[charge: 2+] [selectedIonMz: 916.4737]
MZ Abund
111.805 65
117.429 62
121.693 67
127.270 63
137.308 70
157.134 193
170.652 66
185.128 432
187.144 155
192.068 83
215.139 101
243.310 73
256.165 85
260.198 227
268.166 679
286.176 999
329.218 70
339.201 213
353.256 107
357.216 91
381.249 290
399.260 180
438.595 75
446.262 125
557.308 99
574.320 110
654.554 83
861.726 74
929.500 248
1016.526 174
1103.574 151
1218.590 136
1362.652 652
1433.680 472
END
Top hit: ALTIAGSDSSGGAGIQADLK - confident
Calculated monoisotopic mass: 1830.9323 Da
Intensity explained: 80%
Bonds covered: 11 of 19
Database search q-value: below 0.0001
Protein match: Pyridoxine kinase (pdxK, P39610)
Location: 6-25
Species: Bacillus subtilis
Ions assigned:
157.134  a(2)
185.128  b(2)
187.144  LT-CO internal
215.139  LT internal
260.198  y(2)
268.166  b(3)-H2O
286.176  b(3)
357.216  y(3)-H2O
381.249  b(4)-H2O
399.260  b(4)
446.262  y(4)
574.320  y(5)
929.500  y(10)
1016.526  y(11)
1103.574  y(12)
1218.590  y(13)
1362.652  y(15)
1433.680  y(16)

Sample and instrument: Organism: Bacillus subtilis subsp. subtilis str. 168. Conditions of this sample: strain: 168. Digested with trypsin. Spectra were acquired on Q Exactive.